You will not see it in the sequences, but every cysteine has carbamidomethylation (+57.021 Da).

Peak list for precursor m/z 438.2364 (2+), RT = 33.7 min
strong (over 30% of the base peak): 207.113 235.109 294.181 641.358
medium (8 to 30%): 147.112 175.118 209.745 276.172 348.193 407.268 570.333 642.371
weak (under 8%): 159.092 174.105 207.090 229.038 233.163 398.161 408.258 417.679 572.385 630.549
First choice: AYAYLFK, confident
Chemical formula: C45H62N8O10
Share of listed intensity explained: 77%
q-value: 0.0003
From protein: Ras-related protein Rab-2A (RAB2A, P61019)
Position in protein: 2-8
Organism: Homo sapiens
Order not shown by the fragments: A1-Y2
What each peak is:
m/z 147.112: y1
m/z 207.113: a2
m/z 235.109: b2
m/z 276.172: y2-H2O
m/z 294.181: y2
m/z 348.193: int AYL
m/z 407.268: y3
m/z 570.333: y4
m/z 641.358: y5

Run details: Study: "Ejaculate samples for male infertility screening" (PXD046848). The sample was taken from Homo sapiens. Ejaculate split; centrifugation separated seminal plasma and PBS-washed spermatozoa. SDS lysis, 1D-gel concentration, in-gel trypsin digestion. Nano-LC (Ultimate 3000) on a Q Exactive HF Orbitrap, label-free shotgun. Recorded for this sample: material: spermatozoa; clinical group: healthy normozoospermic fertile. For digestion, trypsin was used. Spectrometer: Q Exactive HF.